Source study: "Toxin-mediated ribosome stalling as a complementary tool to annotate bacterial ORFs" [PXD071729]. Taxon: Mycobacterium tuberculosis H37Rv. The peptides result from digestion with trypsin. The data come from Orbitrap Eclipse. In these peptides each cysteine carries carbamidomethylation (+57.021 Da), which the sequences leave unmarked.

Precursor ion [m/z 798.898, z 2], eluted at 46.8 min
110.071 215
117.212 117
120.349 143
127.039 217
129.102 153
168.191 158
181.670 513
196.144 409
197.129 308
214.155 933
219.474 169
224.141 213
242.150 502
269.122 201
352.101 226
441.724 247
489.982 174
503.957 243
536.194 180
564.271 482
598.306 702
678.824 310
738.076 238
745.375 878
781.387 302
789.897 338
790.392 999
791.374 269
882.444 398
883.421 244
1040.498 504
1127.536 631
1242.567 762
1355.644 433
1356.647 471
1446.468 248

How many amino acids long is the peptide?
The peptide has 14 residues.

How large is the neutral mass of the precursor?
1595.781 Da; that is (m/z − 1.00728) times 2.

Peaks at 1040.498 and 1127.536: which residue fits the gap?
It works out to 87.038, which fits serine (S) (residue mass 87.032).

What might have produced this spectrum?
QLLDSGTHFGHQTR (0.99)

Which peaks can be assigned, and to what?
imm(H) 110.071, a2 214.155, b2-H2O 224.141, b2 242.150, y7²⁺ 441.724, y10²⁺ 564.271, y5 598.306, y6 745.375, p-H2O²⁺ 789.897, p-NH3²⁺ 790.392, y9 1040.498, y10 1127.536, y11 1242.567, y12 1355.644, y12 13C 1356.647